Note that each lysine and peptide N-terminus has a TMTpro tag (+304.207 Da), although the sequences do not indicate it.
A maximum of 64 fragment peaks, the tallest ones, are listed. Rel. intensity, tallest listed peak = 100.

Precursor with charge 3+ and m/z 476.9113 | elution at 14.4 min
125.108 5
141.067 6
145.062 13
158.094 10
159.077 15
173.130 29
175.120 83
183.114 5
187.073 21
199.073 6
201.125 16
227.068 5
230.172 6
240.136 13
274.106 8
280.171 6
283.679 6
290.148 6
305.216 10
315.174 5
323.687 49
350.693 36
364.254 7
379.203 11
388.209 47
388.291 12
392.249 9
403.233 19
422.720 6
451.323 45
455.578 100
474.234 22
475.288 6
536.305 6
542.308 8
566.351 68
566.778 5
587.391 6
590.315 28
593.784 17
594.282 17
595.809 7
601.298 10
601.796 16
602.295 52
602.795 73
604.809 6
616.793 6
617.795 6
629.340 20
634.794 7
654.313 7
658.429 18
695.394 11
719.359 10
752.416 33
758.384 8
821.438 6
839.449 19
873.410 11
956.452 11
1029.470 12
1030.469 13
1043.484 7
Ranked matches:
#1 SM[+15.9949]DESRLDR: very high
Elemental formula: C50[13C]7H98N16[15N]2O22S | Error: +8.5 ppm | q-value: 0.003 | From protein: Ras/Rap GTPase-activating protein SynGAP (Syngap1, F6SEU4) | Residues: 1183-1191 | Species: Mus musculus | Order taken from the database: M2-D3
What each peak is: 158.094: y1-NH3, 175.120: y1, 280.171: y4 2+, 290.148: y2, 305.216: tag ion, 315.174: y5-NH3 2+, 323.687: y5 2+, 364.254: a1, 379.203: y6-H2O 2+, 388.209: y6 2+, 392.249: b1, 403.233: y3, 455.578: prec-CH4SO 3+, 475.288: b2-CH4SO, 542.308: y4-NH3, 590.315: b3-CH4SO, 629.340: y5-NH3, 654.313: b3, 719.359: b4-CH4SO, 758.384: y6-NH3, 873.410: y7-NH3

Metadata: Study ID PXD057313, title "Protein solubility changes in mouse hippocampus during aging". The sample is from Mus musculus. The sample: run type: fraction series; material: hippocampus; fraction: 10. Cleaved with trypsin. The measurements used Orbitrap Exploris 480 as the mass spectrometer and HCD for fragmentation.